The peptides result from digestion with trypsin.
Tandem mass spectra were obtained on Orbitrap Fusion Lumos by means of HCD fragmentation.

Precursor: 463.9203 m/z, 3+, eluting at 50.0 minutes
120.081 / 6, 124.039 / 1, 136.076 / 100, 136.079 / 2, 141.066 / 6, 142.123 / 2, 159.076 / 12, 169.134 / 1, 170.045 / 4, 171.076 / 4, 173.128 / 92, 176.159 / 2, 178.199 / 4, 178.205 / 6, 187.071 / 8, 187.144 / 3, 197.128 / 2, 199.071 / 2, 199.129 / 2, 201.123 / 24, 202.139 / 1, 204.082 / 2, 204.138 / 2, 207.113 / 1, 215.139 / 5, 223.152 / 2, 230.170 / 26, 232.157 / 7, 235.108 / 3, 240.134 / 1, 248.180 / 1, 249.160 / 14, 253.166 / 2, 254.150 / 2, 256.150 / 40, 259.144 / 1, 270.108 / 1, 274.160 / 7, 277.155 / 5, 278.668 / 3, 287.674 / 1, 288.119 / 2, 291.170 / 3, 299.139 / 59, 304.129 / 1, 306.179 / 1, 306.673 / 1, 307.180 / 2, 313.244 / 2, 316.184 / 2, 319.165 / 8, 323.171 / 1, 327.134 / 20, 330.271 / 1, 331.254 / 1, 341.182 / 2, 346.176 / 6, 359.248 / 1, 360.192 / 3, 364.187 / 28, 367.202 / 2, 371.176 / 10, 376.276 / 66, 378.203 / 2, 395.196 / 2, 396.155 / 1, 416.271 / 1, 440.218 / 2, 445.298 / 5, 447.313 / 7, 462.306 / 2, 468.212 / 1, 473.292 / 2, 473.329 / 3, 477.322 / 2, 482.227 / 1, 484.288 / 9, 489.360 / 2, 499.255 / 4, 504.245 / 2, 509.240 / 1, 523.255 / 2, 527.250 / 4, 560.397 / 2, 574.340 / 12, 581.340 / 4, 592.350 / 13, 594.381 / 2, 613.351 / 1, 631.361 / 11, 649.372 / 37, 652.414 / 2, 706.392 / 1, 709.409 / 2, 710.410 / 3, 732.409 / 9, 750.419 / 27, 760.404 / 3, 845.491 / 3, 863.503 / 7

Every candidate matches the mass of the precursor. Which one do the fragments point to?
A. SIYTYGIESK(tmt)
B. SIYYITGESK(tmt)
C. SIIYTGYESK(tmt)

Answer: B, SIYYITGESK(tmt).

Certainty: 99%
Fragment matches: 376.28 is y1+ +K(tmt), 232.16 is y2++ +S, 592.35 is y3+ +E, 649.37 is y4+ +G, 750.42 is y5+ +T, 863.50 is y6+ +I, 201.12 is b2+ +SI, 364.19 is b3+ +Y, 527.25 is b4+ +Y, 359.25 is y1-NH3+, 445.30 is y2-H2O+, 223.15 is y2-H2O++, 574.34 is y3-H2O+, 287.67 is y3-H2O++, 631.36 is y4-H2O+, 316.18 is y4-H2O++, 732.41 is y5-H2O+, 367.20 is y5-NH3++, 845.49 is y6-H2O+, 346.18 is b3-H2O+, 509.24 is b4-H2O+, 173.13 is a2+, 499.26 is a4+, 141.07 is int(TG-H2O), 159.08 is int(TG), 187.07 is int(GE), 187.14 is int(IT-CO), 197.13 is int(IT-H2O), 215.14 is int(IT), 249.16 is int(IY-CO), 270.11 is int(TGE-H2O), 277.16 is int(IY), 288.12 is int(TGE), 299.14 is int(YY-CO), 327.13 is int(YY), 360.19 is int(YIT-H2O), 378.20 is int(YIT), 440.22 is int(IYY), 136.08 is immonium Y, 230.17 is intact tag